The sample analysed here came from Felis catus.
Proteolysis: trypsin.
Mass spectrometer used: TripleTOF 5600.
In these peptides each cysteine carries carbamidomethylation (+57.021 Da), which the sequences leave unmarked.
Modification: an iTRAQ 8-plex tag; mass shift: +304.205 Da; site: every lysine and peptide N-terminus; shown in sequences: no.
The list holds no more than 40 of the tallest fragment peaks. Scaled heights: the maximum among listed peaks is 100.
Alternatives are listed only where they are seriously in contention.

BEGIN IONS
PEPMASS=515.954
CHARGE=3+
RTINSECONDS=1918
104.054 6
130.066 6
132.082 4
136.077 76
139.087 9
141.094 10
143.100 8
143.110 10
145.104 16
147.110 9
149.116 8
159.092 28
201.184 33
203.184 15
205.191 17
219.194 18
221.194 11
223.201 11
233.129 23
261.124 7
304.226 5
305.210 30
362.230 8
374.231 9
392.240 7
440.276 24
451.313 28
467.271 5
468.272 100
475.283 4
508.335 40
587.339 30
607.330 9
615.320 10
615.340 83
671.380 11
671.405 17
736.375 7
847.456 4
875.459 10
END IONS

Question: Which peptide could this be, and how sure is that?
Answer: YFPYYGK
Confidence: 0.99

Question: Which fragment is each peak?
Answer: 136.077 is Y immonium, 233.129 is internal PY-CO, 261.124 is internal PY, 305.210 is tag ion, 440.276 is a1, 451.313 is y1, 468.272 is b1, 508.335 is y2, 587.339 is a2, 615.340 is b2, 671.405 is y3, 847.456 is a4, 875.459 is b4

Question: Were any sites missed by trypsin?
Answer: Count: 0.